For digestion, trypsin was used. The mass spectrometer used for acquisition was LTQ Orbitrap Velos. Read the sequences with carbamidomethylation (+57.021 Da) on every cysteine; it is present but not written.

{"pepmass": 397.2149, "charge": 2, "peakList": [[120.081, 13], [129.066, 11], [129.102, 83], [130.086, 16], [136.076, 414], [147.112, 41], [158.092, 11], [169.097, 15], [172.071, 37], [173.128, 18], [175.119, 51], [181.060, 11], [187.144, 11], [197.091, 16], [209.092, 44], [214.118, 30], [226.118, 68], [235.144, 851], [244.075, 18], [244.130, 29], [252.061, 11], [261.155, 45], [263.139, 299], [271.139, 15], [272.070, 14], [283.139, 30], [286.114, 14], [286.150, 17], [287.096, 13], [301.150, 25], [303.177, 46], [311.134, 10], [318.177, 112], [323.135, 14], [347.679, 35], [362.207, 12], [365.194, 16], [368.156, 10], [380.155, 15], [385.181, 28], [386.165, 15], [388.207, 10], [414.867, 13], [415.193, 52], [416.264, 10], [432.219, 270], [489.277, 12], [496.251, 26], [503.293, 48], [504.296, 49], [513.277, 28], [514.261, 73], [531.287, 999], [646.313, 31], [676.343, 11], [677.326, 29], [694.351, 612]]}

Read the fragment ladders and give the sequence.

Precursor neutral mass is 792.415 Da (m/z 397.2149, charge state 2+).

y ladder (C-terminus first), start = water + proton (19.018):
y1 147.112: +128.094 = K
y2 261.155: +114.043 = N
y3 318.177: +57.022 = G
y4 432.219: +114.042 = N
y5 531.287: +99.068 = V
y6 694.351: +163.064 = Y
Gap between the last y ion and the whole peptide (MH+): 99.07 = V

b ladder, read from the N-terminal end, beginning with a proton (1.007):
b2 263.139: +262.132 = a gap (could be V + Y, in either order)
b3 362.207: +99.068 = V

The peptide VYVNGNK is the match, with a theoretical mass of 792.413 Da.

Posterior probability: 0.99
Peak annotations:
mz,ion
531.287,y5
235.144,a2
694.351,y6
136.076,immonium Y
263.139,b2
432.219,y4
318.177,y3
129.102,y1-H2O
514.261,y5-NH3
415.193,y4-NH3
261.155,y2
147.112,y1
172.071,internal NG
347.679,y6++
214.118,internal VN
244.130,y2-NH3
677.326,y6-NH3
385.181,internal VNGN
301.150,y3-NH3
130.086,y1-NH3
271.139,internal VNG
286.114,internal NGN
362.207,b3
388.207,precursor-H2O++